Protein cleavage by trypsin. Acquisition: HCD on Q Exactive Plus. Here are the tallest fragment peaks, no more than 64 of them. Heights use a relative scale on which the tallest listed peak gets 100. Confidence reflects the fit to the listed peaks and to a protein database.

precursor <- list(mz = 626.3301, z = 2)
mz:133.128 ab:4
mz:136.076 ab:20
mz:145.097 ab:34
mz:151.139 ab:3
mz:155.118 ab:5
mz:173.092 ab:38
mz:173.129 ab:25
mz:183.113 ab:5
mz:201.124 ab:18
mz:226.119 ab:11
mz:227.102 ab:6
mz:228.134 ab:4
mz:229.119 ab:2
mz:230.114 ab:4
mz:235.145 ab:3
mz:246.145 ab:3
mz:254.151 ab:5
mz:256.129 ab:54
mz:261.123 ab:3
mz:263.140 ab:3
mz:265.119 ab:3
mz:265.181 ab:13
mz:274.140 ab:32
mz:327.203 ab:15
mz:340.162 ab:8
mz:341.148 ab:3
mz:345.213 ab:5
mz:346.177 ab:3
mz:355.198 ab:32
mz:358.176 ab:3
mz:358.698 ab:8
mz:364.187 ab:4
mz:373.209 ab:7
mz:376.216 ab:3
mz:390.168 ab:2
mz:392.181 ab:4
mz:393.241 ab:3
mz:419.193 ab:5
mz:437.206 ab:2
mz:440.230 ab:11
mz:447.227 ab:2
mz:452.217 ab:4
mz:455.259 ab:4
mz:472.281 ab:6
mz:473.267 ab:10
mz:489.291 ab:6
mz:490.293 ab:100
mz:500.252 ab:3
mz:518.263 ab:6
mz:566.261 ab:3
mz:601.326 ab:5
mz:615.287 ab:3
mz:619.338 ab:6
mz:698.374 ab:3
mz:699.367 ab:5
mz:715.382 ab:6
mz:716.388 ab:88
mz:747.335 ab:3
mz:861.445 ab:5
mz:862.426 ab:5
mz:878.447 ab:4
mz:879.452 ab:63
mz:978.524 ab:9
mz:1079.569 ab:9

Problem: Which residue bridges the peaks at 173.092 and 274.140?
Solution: For a gap of 101.048, the match is threonine (T), with residue mass 101.048.

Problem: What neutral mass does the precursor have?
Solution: Neutral mass: 1250.646 Da; formula: (m/z − 1.00728) × 2.

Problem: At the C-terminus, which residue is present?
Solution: It is lysine (K).

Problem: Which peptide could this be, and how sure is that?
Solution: TATVYPEPQNK(+4.03) (high, 99%)

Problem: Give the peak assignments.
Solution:
- y1-H2O, 133.128
- imm(Y), 136.076
- a2, 145.097
- y1, 151.139
- b2, 173.092
- internal TV-CO, 173.129
- internal TV-H2O, 183.113
- internal TV, 201.124
- internal PQ, 226.119
- internal PE, 227.102
- internal VY-CO, 235.145
- a3, 246.145
- b3-H2O, 256.129
- internal YP, 261.123
- internal VY, 263.140
- y2, 265.181
- b3, 274.140
- internal PQN, 340.162
- a4, 345.213
- internal TVY-H2O, 346.177
- b4-H2O, 355.198
- y6^2, 358.698
- internal TVY, 364.187
- b4, 373.209
- y3-NH3, 376.216
- internal YPE, 390.168
- y3, 393.241
- y7^2, 440.230
- internal PEPQ, 452.217
- y4-H2O, 472.281
- y4-NH3, 473.267
- y4, 490.293
- b5-H2O, 518.263
- internal PEPQN, 566.261
- y5-H2O, 601.326
- y5, 619.338
- y6-H2O, 698.374
- y6-NH3, 699.367
- y6, 716.388
- y7-H2O, 861.445
- y7-NH3, 862.426
- y7, 879.452
- y8, 978.524
- y9, 1079.569

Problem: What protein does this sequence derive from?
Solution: NADP-dependent malic enzyme (ME1, P48163), residues 526 to 536.

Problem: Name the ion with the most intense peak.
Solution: Peak at m/z 490.293, assigned y4: the last 4 residues (PQNK), charge 1+.